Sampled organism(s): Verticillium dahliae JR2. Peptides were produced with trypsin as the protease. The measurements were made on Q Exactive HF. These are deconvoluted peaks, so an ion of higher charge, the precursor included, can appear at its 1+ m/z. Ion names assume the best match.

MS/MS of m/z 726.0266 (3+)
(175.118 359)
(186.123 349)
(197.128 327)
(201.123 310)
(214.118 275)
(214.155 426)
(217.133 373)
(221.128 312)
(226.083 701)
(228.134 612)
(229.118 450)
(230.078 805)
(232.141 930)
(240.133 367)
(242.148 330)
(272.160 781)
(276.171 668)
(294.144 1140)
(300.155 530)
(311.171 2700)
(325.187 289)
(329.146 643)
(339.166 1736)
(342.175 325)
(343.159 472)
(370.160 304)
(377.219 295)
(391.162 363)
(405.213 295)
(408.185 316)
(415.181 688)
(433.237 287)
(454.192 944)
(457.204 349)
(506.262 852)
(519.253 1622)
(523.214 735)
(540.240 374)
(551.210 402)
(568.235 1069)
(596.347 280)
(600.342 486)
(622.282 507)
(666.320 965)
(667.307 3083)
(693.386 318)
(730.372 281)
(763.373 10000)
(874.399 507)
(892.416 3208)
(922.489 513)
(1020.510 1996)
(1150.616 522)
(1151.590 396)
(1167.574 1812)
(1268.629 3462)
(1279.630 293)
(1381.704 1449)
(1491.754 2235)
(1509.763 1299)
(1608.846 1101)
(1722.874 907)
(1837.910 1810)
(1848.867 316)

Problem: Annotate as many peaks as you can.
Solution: y1 175.12 | NV-CO internal 186.12 | ID-CO internal 201.12 | NV internal 214.12 | QI-CO internal 214.16 | b2 226.08 | NI internal 228.13 | ID internal 229.12 | DN internal 230.08 | y2 232.14 | QI internal 242.15 | FK internal 276.17 | a3 311.17 | DNV internal 329.15 | b3 339.17 | NVQ internal 342.18 | NID internal 343.16 | TFK internal 377.22 | FKE internal 405.21 | b4 454.19 | NIDN internal 457.20 | TFKE internal 506.26 | y5 519.25 | a5 540.24 | b5-NH3 551.21 | b5 568.24 | y6 666.32 | b6 667.31 | y7 763.37 | y8-H2O 874.40 | y8 892.42 | y9 1020.51 | y10 1167.57 | y11 1268.63 | y12 1381.70 | y13-H2O 1491.75 | y13 1509.76 | y14 1608.85 | y15 1722.87 | y16 1837.91

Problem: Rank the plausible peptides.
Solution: (pyro)-QNIDNVQITFKEPFGTEGR (99%)

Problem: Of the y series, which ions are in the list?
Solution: y1, y2, y5, y6, y7, y8, y9, y10, y11, y12, y13, y14, y15 and y16.

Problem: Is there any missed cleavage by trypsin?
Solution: The number of missed sites is 1: after K11.

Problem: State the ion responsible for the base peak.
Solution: m/z 763.373 is y7: the last 7 residues (PFGTEGR), charge 1+.

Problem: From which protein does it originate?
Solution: Glucose-6-phosphate 1-dehydrogenase (BJF96_g4706, A0A2J8CK83), residues 215 to 233.